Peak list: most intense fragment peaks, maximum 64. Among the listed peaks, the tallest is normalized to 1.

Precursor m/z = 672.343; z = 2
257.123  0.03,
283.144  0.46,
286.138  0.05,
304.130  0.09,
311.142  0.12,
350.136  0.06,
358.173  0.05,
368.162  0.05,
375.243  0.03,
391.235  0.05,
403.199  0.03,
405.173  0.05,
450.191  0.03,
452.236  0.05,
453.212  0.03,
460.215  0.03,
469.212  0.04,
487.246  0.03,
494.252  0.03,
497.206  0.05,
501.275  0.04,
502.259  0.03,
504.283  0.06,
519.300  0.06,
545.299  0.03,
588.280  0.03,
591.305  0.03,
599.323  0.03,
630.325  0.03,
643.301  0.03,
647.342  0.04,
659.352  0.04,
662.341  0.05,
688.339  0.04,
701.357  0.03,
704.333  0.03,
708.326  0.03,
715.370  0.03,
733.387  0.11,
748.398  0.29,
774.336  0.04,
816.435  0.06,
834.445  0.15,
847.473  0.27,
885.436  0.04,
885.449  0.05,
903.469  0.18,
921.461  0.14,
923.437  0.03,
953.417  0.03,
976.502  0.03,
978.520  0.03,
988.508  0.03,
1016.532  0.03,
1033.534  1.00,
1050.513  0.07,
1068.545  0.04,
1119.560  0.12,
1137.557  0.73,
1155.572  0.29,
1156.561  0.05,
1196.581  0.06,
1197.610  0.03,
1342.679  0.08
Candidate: KFVESAATSFSVA - high, 99%
Theoretical neutral mass: 1342.6769 Da
Cleavages seen: 9 of 12
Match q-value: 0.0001
Measured neutral mass: 1342.671 Da
Order not fixed by the main ion series: K1-V3, V12-A13
Peak identities: 375.24 b3, 452.24 b9-H2O++, 487.25 b4-NH3, 504.28 b4, 591.31 b5, 662.34 b6, 715.37 b7-H2O, 733.39 b7, 816.44 b8-H2O, 834.45 b8, 903.47 b9-H2O, 921.46 b9, 1050.51 b10-H2O, 1068.55 b10, 1137.56 b11-H2O, 1155.57 b11

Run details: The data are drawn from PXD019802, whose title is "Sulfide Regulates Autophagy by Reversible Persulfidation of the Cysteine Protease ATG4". Organism: Arabidopsis thaliana. Recorded for this sample: genotype: wild type; material: leaf; treatment: abscisic acid; time: 3 h; medium: soil; extract: persulfidated proteins (tag-switch, streptavidin enrichment). The digesting enzyme was trypsin. The experiment used TripleTOF 5600 as its mass spectrometer.